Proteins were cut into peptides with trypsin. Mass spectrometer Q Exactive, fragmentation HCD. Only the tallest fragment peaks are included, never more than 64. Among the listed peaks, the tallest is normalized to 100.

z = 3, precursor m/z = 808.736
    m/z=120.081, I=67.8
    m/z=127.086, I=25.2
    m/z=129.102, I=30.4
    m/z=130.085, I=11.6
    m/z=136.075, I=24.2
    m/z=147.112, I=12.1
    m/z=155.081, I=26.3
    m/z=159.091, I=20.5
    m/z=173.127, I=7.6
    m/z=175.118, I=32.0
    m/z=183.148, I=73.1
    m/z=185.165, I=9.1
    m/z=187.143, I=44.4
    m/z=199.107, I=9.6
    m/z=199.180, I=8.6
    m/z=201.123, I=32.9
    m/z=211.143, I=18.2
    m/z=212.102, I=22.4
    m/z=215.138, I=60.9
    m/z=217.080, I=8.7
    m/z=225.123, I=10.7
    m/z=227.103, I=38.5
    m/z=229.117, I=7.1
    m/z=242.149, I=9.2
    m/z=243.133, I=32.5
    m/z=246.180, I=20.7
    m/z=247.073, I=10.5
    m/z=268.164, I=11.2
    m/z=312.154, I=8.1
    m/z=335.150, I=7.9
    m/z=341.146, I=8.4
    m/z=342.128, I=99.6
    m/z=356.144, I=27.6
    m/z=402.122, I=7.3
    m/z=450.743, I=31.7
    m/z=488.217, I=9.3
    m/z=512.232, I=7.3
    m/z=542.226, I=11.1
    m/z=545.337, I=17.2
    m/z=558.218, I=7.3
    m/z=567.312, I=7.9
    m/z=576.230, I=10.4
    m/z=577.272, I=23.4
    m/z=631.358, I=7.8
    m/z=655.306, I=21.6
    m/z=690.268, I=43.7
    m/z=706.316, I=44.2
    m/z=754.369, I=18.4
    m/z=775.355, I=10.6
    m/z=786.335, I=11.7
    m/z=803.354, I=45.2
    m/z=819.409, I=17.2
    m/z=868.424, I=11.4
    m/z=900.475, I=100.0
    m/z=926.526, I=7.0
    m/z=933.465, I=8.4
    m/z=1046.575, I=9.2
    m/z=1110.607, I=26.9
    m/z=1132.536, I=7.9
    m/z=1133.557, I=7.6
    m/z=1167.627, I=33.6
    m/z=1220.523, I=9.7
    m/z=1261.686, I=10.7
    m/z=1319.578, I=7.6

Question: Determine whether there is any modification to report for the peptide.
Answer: The answer is no.

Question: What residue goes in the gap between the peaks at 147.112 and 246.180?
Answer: The distance between the peaks is 99.068, which fits the residue mass of valine (V), 99.068.

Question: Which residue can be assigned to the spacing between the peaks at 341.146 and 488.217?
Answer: Delta = 147.071; match: phenylalanine (F) (residue mass 147.068).

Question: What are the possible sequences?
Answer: NPEFSDIPEDLGPLPEEWIVK
ID confidence: confident, 99%

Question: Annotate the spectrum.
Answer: 147.112 -> y1; 246.180 -> y2; 545.337 -> y4; 900.475 -> y7; 450.743 -> y7(2+); 1110.607 -> y9; 1167.627 -> y10; 212.102 -> b2; 341.146 -> b3; 488.217 -> b4; 690.268 -> b6; 803.354 -> b7; 129.102 -> y1-H2O; 130.085 -> y1-NH3; 558.218 -> b5-NH3; 786.335 -> b7-NH3; 775.355 -> a7; 268.164 -> internal LGP; 342.128 -> internal PED; 356.144 -> internal PEE; 512.232 -> internal PEDLG; 542.226 -> internal PEEW; 576.230 -> internal PEFSD; 655.306 -> internal PEEWI; 754.369 -> internal PEEWIV; 120.081 -> Imm-F; 159.091 -> Imm-W
Likely co-fragmented peptide: FDGFGWNAVIVDGNDIEELC(+57.02)R, charge 3, m/z 809.37; its peaks: 175.118 -> y1; 335.150 -> y2; 577.272 -> y4; 706.316 -> y5; 1220.523 -> y10; 1319.578 -> y11